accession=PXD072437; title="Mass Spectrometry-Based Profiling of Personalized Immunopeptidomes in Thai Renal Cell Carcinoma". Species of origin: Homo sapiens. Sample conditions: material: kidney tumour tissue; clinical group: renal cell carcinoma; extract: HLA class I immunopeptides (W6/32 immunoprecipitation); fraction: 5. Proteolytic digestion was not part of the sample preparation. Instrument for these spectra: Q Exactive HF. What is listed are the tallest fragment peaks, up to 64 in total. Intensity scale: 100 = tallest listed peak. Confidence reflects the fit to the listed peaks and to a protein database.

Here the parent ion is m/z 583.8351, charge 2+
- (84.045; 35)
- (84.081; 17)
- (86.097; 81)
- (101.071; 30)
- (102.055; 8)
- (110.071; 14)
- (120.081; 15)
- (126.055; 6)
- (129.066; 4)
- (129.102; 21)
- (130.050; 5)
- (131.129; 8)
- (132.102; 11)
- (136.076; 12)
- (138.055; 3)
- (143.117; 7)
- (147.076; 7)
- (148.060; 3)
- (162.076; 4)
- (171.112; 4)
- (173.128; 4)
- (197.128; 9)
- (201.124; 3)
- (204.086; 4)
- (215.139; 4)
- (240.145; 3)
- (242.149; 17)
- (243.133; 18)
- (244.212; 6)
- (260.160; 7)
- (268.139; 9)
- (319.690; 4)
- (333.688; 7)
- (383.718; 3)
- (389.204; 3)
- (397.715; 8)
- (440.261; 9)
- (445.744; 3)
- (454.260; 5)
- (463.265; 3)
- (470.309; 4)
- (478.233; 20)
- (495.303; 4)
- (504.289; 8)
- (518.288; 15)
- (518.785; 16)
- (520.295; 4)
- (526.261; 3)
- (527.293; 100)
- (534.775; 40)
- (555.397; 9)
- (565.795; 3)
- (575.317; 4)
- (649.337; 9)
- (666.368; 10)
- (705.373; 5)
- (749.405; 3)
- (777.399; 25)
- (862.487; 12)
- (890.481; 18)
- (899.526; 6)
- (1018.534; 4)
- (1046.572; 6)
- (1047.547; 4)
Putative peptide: (-17.03)-QRLREQLQL
Confidence: 99%
Other contenders: none close
Modified residues: cyclisation to pyroglutamate on the N-terminus; Elemental formula: C50H87N17O15; Error: -0.9 ppm; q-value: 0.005; Taxon: Homo sapiens
Fragment assignments:
132.102	y1
260.160	y2
899.526	y7
268.139	b2
666.368	b5
333.688	b5^2+
397.715	b6^2+
454.260	b7^2+
518.288	b8^2+
242.149	y2-H2O
243.133	y2-NH3
520.295	b4-NH3
649.337	b5-NH3
777.399	b6-NH3
389.204	b6-NH3^2+
890.481	b7-NH3
445.744	b7-NH3^2+
1018.534	b8-NH3
84.045	a1
240.145	a2
575.317	parent-NH3^2+
527.293	int LREQ
86.097	imm L/I
101.071	imm Q
102.055	imm E
518.785	b8^2+ M+1